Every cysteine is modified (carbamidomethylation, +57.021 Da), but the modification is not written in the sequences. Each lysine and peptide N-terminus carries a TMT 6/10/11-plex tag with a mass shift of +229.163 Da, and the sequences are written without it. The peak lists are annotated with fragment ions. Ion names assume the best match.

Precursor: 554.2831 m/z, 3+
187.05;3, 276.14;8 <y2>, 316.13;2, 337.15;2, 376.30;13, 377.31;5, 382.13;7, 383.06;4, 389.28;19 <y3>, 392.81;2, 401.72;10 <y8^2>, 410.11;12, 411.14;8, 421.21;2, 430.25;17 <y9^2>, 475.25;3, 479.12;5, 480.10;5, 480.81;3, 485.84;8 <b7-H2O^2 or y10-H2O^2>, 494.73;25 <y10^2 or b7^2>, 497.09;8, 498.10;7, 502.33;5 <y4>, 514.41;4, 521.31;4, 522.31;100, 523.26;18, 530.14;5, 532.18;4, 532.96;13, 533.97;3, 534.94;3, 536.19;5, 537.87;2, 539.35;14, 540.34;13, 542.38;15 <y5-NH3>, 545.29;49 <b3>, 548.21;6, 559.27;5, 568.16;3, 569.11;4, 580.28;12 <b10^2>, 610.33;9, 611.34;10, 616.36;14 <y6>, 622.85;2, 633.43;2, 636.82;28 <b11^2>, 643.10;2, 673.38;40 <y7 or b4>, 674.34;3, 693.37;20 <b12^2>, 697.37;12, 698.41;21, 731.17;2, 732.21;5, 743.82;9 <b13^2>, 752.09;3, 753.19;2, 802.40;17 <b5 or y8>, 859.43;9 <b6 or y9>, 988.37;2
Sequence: DAEQEGEGGGIITR
Confidence: 99%
Other possibilities: none
Theoretical neutral mass: 1659.8267 Da
Precursor error: +0.5 ppm
Intensity explained: 45%
Backbone bonds with an ion: 8 of 13
From protein: Isoform 3 of Ligand-dependent corepressor (LCOR, Q96JN0-3)
Neutral mass: 1659.827 Da

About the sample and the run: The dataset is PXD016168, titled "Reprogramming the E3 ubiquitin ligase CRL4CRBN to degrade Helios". Material from Homo sapiens was analysed. Conditions of this sample: run type: fraction series; strain: Jurkat; material: cells; health: T-cell acute lymphoblastic leukemia cell line; time: 4 hours; tmt channels: vehicle (DMSO) x3, ALV1 1 µM, ALV2 1 µM; fraction: 1. Enzyme: trypsin. Mass spectrometer Orbitrap Fusion Lumos, fragmentation CID. Fragment m/z values are accurate only to about 0.5.